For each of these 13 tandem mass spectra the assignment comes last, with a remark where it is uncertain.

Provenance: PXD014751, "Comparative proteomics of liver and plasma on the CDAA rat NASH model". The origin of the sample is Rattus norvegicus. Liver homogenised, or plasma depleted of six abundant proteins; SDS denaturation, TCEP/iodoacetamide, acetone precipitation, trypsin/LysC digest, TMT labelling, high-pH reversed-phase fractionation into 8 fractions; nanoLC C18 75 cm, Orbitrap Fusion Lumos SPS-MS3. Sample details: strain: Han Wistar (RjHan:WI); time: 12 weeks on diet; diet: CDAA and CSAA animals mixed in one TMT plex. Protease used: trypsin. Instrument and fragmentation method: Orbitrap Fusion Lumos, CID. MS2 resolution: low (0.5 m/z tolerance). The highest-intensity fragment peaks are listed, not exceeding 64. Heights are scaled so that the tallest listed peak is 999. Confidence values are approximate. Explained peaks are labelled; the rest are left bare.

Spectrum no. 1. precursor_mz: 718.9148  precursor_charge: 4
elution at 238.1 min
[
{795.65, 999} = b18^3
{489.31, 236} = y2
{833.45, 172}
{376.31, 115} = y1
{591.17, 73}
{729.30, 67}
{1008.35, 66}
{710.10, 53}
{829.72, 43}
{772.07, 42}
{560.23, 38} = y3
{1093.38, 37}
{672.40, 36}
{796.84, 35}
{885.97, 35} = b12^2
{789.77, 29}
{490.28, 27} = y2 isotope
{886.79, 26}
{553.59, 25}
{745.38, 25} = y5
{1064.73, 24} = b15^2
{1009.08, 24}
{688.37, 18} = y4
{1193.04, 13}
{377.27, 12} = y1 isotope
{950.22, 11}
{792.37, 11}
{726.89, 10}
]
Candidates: {"[+229.1629]-LSVGLEDEK[+229.1629]DLLEDLGQALK[+229.1629]": 0.90}

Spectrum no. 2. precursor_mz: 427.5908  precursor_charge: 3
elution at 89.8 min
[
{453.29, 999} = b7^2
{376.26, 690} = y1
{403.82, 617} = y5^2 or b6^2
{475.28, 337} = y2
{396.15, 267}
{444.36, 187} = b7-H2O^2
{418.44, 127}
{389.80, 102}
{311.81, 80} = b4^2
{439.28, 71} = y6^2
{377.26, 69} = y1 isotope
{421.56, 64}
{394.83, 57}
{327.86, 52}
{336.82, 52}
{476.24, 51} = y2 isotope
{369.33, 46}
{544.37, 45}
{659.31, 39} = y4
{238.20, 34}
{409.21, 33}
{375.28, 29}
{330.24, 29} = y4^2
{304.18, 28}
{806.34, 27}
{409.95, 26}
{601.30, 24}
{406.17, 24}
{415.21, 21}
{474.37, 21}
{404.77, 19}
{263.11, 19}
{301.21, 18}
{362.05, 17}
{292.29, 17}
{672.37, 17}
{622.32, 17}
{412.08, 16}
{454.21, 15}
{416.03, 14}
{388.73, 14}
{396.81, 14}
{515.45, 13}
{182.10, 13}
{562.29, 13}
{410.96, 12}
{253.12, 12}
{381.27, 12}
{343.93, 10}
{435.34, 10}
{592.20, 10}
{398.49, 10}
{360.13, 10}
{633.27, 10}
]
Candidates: {"[+229.1629]-SSAM[+15.9949]LAVK[+229.1629]": 0.90}

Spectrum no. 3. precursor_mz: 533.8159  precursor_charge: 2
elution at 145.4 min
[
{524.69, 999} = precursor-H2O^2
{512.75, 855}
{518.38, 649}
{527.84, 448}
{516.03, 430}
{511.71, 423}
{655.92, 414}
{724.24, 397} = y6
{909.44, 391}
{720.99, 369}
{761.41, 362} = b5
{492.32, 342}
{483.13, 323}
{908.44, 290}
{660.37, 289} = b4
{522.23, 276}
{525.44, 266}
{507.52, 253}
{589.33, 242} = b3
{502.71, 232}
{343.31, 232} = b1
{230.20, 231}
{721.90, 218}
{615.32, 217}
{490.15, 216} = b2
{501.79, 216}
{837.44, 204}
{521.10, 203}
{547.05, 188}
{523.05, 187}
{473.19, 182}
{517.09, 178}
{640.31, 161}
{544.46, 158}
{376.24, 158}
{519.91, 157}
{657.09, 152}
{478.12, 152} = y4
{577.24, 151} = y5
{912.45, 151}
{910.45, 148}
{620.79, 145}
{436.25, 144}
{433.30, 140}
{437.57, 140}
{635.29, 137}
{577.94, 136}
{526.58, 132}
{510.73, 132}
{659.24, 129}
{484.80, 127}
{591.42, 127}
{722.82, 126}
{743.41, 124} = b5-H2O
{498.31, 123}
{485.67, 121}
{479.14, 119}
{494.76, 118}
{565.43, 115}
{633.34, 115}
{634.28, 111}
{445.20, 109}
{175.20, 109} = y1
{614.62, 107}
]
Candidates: {"[+229.1629]-LFVATMR": 0.98}

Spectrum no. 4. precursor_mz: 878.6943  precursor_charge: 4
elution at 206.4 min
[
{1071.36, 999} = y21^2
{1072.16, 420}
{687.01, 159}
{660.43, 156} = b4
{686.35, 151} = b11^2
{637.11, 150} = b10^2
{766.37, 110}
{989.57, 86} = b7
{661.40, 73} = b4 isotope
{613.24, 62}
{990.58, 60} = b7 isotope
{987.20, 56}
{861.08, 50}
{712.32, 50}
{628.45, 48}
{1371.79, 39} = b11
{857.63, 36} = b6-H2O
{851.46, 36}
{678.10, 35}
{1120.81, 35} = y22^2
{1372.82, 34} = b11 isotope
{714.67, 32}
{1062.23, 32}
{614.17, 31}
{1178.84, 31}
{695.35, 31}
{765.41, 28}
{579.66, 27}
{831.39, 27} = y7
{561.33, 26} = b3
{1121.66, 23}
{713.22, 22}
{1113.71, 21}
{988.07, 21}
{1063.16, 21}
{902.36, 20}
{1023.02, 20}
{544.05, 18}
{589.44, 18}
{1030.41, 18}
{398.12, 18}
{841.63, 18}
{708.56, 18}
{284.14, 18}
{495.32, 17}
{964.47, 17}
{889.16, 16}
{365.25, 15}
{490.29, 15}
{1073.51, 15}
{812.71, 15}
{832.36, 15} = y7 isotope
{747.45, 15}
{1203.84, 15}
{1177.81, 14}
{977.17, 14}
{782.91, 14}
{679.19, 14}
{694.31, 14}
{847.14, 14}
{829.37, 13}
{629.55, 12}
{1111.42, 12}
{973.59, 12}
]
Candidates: {"[+229.1629]-FLAVSQNPADVPAPVPTGSQEFGAADQQGDLR": 0.90}

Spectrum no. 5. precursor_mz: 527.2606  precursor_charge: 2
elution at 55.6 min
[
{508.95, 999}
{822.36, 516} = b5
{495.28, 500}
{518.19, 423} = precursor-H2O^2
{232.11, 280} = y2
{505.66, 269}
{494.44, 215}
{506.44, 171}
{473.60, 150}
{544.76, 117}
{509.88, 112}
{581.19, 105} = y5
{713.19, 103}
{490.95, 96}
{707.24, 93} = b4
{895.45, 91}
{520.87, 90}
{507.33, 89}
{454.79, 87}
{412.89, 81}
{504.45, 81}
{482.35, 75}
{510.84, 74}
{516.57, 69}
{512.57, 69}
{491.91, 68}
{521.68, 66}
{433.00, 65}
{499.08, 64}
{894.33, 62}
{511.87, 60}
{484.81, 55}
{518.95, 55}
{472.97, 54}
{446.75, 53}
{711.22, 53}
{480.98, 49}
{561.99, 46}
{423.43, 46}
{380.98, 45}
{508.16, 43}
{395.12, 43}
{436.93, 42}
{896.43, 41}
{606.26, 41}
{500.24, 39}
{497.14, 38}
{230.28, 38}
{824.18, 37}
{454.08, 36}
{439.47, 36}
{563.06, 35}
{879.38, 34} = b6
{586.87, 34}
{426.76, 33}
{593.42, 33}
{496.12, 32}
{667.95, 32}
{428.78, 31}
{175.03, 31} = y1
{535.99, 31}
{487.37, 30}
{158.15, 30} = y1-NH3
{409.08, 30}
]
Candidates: {"[+229.1629]-QDAYDGR": 0.85}

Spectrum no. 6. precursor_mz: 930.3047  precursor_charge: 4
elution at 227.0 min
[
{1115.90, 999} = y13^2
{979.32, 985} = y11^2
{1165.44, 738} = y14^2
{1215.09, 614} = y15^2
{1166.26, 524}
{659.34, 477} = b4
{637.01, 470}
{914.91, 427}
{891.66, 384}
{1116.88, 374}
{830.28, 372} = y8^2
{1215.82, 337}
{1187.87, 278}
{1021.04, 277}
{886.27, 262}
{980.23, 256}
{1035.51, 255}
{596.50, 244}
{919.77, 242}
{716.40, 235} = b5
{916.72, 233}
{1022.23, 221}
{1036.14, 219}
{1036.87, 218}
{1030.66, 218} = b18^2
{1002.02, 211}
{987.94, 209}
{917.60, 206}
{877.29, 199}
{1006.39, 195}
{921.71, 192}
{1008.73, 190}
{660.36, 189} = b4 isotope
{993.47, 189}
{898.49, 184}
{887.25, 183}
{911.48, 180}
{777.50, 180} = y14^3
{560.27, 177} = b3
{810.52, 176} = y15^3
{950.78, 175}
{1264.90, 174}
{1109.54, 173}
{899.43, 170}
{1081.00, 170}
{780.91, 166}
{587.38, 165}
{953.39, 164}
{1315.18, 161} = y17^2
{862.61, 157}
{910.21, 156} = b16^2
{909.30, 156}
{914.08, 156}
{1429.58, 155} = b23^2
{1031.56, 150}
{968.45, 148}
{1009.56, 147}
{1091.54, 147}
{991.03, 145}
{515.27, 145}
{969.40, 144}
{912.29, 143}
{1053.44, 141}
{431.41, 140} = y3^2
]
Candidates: {"[+229.1629]-C[+57.0215]VAVGPGGYTVVVC[+57.0215]IGQIVLLK[+229.1629]DQK[+229.1629]K[+229.1629]": 0.99}

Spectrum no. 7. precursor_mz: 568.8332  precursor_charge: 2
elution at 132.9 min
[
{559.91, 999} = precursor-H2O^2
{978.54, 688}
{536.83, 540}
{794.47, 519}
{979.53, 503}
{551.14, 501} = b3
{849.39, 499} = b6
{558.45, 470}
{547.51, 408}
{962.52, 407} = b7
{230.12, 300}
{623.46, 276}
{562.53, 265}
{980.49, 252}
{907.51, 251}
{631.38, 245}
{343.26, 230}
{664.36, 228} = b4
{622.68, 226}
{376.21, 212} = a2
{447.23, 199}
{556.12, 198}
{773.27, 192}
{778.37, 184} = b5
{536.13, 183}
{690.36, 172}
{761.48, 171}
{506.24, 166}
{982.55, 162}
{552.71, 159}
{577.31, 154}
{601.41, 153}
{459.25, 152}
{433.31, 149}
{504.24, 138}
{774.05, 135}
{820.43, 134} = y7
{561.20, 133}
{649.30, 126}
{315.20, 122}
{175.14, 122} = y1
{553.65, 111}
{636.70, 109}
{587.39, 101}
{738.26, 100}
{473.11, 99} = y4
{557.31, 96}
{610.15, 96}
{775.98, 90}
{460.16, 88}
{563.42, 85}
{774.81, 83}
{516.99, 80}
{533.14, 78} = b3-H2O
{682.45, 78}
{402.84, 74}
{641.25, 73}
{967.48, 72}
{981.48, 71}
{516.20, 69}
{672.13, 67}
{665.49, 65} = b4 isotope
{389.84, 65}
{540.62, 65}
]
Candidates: {"[+229.1629]-SSFINALR": 0.50, "[+229.1629]-SSFINAIR": 0.50}

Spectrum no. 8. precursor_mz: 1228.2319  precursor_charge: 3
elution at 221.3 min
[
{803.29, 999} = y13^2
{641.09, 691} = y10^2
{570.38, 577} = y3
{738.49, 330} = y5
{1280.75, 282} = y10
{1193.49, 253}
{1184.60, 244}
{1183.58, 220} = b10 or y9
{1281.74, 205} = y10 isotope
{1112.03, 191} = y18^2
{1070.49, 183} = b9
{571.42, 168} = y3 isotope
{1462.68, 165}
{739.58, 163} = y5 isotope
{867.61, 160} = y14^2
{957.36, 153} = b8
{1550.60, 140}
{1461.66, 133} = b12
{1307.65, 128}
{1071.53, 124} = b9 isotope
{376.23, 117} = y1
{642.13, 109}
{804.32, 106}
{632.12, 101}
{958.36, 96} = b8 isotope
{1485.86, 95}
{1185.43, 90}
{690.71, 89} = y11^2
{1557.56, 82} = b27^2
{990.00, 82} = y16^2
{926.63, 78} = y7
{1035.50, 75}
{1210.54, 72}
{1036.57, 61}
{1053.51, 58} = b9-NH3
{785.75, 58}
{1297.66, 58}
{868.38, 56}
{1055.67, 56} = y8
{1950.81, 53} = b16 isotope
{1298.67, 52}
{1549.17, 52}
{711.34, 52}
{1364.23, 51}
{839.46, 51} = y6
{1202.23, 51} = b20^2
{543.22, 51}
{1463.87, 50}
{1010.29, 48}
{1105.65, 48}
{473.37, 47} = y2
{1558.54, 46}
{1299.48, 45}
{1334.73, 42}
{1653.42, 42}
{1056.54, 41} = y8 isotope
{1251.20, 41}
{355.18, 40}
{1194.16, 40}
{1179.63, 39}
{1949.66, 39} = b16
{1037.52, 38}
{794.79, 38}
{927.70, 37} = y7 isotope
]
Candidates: {"[+42.0106]-AEQDVENELLDYDEDEEPQVPQESTPAPPK[+229.1629]": 0.99}

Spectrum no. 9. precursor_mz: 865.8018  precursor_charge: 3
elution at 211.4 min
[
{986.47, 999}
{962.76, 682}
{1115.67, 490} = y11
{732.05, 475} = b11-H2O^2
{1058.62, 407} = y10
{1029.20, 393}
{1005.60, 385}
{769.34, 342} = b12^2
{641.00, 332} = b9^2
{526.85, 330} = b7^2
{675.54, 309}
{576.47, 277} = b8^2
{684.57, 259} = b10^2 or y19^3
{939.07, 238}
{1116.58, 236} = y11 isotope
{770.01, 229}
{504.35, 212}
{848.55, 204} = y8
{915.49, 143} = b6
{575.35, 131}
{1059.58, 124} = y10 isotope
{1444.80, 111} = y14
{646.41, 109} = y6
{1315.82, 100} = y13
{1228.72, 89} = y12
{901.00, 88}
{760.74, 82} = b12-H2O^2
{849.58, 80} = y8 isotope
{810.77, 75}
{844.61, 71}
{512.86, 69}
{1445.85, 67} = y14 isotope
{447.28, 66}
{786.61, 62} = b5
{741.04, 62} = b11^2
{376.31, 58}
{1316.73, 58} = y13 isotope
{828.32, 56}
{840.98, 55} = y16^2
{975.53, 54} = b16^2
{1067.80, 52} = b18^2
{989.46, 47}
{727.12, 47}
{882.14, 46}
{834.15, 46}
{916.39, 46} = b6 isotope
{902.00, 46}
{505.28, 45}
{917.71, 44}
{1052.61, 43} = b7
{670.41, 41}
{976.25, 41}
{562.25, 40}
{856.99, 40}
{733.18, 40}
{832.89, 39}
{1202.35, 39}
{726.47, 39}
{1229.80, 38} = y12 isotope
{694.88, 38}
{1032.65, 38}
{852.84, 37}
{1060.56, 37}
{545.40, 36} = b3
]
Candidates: {"[+229.1629]-LAMLQEHVESLGPISDLASTVR": 0.99}

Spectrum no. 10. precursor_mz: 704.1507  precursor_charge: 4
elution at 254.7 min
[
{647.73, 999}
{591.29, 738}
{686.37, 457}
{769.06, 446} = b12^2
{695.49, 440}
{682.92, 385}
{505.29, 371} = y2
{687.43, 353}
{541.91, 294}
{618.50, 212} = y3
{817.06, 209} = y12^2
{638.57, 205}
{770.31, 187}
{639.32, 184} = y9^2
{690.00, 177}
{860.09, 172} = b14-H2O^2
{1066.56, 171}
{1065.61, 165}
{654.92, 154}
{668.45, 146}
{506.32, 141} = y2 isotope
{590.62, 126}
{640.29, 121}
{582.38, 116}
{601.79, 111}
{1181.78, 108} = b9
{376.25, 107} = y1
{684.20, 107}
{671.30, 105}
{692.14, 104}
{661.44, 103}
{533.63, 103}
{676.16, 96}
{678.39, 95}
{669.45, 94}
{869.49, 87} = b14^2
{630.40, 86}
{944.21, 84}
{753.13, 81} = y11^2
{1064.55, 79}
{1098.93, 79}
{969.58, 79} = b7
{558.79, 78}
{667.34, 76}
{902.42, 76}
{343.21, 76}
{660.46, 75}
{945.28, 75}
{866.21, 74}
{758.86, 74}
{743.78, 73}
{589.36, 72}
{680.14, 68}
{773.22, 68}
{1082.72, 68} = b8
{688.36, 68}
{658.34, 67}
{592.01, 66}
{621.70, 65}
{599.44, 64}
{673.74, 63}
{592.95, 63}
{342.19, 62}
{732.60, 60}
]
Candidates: {"[+229.1629]-VVELLADIVQNISLEDSQIEK[+229.1629]": 0.90}

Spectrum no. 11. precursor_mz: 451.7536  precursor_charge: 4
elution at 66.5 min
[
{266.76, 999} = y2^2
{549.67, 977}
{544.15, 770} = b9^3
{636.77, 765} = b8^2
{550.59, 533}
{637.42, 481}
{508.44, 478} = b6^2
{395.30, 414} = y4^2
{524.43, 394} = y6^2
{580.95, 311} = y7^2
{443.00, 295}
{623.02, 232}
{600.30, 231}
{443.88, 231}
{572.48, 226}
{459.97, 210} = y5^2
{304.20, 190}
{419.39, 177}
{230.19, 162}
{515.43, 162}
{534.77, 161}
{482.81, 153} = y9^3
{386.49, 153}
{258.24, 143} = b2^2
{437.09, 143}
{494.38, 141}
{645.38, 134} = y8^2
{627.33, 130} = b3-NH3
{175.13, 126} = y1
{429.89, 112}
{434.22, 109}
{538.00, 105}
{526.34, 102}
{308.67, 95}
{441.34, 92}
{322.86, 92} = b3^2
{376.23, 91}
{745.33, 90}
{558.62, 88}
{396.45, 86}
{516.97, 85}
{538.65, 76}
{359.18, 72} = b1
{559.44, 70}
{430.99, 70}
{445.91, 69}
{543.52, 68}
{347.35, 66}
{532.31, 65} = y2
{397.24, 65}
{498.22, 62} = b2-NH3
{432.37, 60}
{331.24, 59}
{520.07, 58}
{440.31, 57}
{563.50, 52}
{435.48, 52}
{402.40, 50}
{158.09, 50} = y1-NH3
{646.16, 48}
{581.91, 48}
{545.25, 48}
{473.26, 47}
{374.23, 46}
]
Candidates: {"[+229.1629]-ERELEEQEK[+229.1629]R": 0.99}

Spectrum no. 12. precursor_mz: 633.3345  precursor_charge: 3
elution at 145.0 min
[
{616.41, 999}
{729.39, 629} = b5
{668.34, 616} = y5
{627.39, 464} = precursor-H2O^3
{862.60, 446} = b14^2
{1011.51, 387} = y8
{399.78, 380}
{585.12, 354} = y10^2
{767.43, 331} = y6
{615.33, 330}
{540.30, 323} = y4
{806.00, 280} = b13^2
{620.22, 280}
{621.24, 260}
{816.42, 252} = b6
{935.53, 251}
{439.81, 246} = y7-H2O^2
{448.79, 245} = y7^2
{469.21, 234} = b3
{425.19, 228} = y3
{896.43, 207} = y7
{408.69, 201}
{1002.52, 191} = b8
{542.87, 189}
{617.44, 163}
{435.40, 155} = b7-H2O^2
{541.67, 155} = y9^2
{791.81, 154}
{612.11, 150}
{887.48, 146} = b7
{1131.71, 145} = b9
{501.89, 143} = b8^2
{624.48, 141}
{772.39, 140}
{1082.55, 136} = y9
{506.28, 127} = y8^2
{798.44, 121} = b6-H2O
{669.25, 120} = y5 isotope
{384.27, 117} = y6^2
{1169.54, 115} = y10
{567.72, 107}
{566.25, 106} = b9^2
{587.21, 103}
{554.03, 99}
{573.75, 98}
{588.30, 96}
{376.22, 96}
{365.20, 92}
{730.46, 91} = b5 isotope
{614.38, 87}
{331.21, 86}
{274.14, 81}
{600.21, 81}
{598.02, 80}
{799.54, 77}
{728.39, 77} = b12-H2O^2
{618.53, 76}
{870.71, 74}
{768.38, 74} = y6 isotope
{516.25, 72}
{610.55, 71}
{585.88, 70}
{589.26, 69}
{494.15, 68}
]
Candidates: {"[+229.1629]-APAFLSADEVQDHLR": 0.99}

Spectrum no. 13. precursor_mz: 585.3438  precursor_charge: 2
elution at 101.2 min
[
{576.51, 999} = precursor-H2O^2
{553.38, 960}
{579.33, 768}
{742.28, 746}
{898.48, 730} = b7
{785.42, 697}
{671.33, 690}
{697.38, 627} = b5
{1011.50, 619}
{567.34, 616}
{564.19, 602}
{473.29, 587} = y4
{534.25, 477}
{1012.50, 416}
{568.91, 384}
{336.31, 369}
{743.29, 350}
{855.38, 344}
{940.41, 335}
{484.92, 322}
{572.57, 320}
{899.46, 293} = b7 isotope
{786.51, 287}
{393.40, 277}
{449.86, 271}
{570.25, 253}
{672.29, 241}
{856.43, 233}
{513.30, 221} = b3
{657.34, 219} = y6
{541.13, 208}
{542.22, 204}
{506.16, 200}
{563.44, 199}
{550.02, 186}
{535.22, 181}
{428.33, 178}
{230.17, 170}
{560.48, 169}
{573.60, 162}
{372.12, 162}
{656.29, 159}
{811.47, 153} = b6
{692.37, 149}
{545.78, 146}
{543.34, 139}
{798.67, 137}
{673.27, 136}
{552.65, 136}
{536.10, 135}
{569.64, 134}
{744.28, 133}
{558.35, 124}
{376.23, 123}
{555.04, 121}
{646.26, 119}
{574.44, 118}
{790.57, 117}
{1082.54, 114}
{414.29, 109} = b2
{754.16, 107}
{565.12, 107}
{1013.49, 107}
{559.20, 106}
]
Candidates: {"[+229.1629]-PSVALNSPR": 0.95}